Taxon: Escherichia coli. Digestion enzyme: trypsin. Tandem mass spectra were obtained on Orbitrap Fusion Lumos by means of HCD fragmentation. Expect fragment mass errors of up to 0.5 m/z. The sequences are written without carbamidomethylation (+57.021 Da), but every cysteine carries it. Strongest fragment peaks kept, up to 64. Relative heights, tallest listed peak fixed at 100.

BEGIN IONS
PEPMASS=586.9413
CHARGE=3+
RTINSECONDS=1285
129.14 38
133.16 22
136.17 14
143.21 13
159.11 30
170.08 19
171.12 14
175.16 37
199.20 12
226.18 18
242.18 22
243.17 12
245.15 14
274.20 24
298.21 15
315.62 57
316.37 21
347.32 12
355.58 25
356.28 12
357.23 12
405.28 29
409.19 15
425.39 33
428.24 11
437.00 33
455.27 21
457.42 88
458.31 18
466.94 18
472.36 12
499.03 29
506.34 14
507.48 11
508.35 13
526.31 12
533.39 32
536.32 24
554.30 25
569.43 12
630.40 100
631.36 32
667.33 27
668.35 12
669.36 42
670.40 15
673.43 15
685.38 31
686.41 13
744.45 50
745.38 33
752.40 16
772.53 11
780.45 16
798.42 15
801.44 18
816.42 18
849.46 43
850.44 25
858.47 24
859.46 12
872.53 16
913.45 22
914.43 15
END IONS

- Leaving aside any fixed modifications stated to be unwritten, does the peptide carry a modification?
  No, there is none to report.

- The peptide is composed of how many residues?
  Number of residues: 15.

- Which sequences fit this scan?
  1. ETSHVMLCGNPQMVR (confidence 0.99)

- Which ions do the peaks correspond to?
  y1 (175.16), y2 (274.20), y3 (405.28), y4 (533.39), y5 (630.40), y6 (744.45), y7 (801.44), b4 (455.27), b5 (554.30), b6 (685.38), b7 (798.42), b9++ (508.35), b5-H2O (536.32), b6-H2O (667.33), b7-H2O (780.45), a5 (526.31), y5 M+1 (631.36), b6-H2O M+1 (668.35), b6 M+1 (686.41)

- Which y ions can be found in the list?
  y1, y2, y3, y4, y5, y6 and y7.

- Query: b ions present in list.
  b4, b5, b6, b7 and b9.

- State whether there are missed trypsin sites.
  None present.